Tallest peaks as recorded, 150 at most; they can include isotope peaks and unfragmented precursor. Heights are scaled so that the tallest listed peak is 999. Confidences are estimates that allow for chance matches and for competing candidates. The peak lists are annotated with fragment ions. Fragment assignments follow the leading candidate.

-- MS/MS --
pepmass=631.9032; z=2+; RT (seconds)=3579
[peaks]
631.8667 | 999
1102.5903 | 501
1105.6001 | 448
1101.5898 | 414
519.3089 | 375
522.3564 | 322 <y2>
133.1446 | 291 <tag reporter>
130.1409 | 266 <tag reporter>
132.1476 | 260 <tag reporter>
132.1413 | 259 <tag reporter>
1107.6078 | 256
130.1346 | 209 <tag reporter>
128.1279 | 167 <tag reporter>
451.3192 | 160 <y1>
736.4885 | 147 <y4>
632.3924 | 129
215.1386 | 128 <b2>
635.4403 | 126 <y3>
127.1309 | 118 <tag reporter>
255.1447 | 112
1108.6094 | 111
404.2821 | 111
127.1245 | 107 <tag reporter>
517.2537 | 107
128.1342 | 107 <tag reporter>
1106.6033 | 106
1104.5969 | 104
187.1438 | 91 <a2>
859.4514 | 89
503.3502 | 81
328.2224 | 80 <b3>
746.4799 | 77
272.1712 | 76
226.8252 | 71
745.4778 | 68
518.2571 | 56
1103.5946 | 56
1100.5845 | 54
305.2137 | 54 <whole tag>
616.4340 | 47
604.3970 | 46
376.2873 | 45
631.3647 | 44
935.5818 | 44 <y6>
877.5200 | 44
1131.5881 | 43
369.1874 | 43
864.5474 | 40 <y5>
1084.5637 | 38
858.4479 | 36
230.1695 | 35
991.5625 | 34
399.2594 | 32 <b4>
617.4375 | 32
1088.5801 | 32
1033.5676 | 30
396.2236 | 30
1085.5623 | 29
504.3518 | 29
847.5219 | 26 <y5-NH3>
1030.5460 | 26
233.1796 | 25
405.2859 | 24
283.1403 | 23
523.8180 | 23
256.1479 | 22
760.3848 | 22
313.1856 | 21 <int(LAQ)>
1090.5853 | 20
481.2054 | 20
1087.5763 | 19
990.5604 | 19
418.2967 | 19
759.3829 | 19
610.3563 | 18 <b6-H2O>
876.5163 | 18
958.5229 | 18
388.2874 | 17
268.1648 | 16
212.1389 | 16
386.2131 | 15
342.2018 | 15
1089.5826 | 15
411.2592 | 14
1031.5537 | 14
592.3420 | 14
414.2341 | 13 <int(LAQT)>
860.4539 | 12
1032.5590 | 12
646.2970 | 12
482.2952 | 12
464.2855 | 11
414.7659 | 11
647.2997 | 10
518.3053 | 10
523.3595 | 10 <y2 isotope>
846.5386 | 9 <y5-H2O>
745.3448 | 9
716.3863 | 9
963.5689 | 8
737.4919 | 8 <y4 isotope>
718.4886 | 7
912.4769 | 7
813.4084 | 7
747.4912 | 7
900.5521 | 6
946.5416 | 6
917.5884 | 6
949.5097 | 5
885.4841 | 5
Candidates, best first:
#1 TLLAQTIAK[+304.2071] | 99%
Molecular formula: C51[13C]7H104N12[15N]2O16
Protein: ATP-dependent Clp protease ATP-binding subunit ClpX (clpX, Q6MH12)
Species: Bdellovibrio bacteriovorus

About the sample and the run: Cleaved with trypsin. These spectra were measured on Orbitrap Fusion Lumos.